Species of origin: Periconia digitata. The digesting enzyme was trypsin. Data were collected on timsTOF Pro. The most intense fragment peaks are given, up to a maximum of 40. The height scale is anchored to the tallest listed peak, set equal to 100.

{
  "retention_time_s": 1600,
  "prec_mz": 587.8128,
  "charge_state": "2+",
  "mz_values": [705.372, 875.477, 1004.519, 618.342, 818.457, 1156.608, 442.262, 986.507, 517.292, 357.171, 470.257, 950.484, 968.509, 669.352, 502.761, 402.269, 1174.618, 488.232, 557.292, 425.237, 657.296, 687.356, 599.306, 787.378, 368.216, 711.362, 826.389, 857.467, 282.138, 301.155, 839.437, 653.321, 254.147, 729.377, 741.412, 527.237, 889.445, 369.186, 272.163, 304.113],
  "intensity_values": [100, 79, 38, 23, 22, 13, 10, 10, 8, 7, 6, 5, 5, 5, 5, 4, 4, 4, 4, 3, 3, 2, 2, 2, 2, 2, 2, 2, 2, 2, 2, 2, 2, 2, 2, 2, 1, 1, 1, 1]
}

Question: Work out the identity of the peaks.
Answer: 402.269 y4+, 517.292 y5+ +D, 618.342 y6+ +T, 705.372 y7+ +S, 818.457 y8+ +L, 875.477 y9+ +G, 1004.519 y10+ +E, 502.761 y10++, 357.171 b4+, 470.257 b5+ +L, 557.292 b6+ +S, 687.356 y7-H2O+, 857.467 y9-H2O+, 986.507 y10-H2O+, 826.389 b9-H2O+, 442.262 a5+, 1174.618 parent+, 304.113 int(STD)

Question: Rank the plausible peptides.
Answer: GLEGLSTDALAK, 0.99

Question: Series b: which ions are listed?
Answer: b4, b5 and b6.